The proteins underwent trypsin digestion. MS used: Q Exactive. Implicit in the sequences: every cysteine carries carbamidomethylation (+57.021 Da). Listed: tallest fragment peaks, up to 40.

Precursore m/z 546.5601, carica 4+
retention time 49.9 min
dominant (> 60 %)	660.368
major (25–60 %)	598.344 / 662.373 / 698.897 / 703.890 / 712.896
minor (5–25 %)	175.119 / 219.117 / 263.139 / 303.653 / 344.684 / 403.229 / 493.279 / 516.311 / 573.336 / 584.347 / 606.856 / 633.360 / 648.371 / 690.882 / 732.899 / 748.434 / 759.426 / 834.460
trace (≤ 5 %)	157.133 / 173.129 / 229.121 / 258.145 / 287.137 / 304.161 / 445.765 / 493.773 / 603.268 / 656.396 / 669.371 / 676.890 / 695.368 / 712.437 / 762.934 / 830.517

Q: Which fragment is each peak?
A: 175.119 [y1], 258.145 [int. SGI], 287.137 [y2-NH3], 304.161 [y2], 403.229 [y3], 493.279 [b8++], 516.311 [y4], 573.336 [y5], 598.344 [b10++], 603.268 [b5], 660.368 [y6], 662.373 [b11++], 669.371 [y12-NH3++], 703.890 [b12-H2O++], 712.896 [b12++], 759.426 [y7], 834.460 [b15++]

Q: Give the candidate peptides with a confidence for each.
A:
1. TERDTLLRPLQTVSGIVER	high, 99%